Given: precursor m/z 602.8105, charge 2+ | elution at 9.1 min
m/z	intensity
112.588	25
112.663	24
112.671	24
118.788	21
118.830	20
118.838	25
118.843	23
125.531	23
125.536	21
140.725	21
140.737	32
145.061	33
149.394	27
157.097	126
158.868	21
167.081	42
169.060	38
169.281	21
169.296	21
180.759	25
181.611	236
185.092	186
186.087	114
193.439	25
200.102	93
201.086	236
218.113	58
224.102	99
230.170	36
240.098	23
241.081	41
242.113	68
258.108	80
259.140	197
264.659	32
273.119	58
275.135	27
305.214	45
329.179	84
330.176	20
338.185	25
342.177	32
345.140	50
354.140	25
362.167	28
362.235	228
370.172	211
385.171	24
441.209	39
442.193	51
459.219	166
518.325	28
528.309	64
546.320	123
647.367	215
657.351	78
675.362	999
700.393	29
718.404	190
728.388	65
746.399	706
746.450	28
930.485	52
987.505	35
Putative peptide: (tmtpro)-GPSEAPSGQA - 99%
Mods: a TMTpro tag on the N-terminus | Molecular formula: C44[13C]7H82N12[15N]2O19 | Theoretical neutral mass: 1203.6056 Da | Precursor mass error: +0.7 ppm | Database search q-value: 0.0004 | From protein: Dipeptidyl peptidase 3 (DPP3, Q9NY33) | Protein positions: 728-737 | Taxon: Homo sapiens | Measured neutral mass: 1203.606 Da | Residues whose order the peaks leave open: P2-S3, Q9-A10
Fragment ions: 145.061 is int SG, 157.097 is int PS-28, 167.081 is int PS-18, 185.092 is int PS, 186.087 is int GQ, 200.102 is y2-18, 201.086 is y2-17, 218.113 is y2, 224.102 is int PSG-18, 242.113 is int PSG, 258.108 is y3-17, 273.119 is int SGQ, 275.135 is y3, 305.214 is cleaved tag, 345.140 is y4-17, 362.167 is y4, 362.235 is b1, 370.172 is int PSGQ, 385.171 is int PSEA, 441.209 is y5-18, 442.193 is y5-17, 459.219 is y5, 518.325 is a3, 528.309 is b3-18, 546.320 is b3, 647.367 is a4, 657.351 is b4-18, 675.362 is b4, 718.404 is a5, 728.388 is b5-18, 746.399 is b5, 930.485 is b7, 987.505 is b8

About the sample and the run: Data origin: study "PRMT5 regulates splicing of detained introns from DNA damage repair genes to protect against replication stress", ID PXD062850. Sample from Homo sapiens. The sample: material: Merkel cell carcinoma cells. The digest was prepared with trypsin. Peptides were fragmented with HCD and the spectra were recorded on Orbitrap Eclipse.